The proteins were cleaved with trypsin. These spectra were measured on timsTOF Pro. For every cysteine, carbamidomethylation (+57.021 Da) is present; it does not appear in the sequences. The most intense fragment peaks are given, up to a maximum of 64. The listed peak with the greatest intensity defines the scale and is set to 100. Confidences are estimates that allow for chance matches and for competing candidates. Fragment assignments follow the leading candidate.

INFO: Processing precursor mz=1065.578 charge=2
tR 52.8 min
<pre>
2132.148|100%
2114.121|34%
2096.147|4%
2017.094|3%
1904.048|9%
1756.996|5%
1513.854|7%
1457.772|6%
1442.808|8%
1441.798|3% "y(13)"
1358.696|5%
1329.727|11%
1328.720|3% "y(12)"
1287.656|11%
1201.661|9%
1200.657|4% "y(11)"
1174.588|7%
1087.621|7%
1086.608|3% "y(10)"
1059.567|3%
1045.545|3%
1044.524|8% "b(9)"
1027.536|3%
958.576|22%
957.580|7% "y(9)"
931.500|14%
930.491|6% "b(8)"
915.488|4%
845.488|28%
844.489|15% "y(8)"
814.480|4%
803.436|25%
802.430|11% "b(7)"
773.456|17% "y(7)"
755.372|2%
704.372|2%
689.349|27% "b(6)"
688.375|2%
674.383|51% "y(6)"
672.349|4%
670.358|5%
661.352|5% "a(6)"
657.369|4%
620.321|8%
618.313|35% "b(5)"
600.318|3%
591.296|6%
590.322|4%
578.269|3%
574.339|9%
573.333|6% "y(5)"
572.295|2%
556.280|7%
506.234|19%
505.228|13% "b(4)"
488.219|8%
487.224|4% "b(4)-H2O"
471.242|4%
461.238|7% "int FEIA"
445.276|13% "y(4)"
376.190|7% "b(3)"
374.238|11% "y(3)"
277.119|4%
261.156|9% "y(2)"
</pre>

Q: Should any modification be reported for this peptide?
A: Modifications to report: none.

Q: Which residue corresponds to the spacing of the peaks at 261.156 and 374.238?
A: They sit 113.082 apart, and that matches leucine or isoleucine (L/I) (residue mass 113.084).

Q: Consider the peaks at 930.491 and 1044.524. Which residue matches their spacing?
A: The two peaks differ by 114.033; this matches asparagine (N), residue mass 114.043.

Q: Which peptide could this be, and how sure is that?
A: EVFEIALQNEIAVTQAINK 99%

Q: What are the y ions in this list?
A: y2, y3, y4, y5, y6, y7, y8, y9, y10, y11, y12 and y13.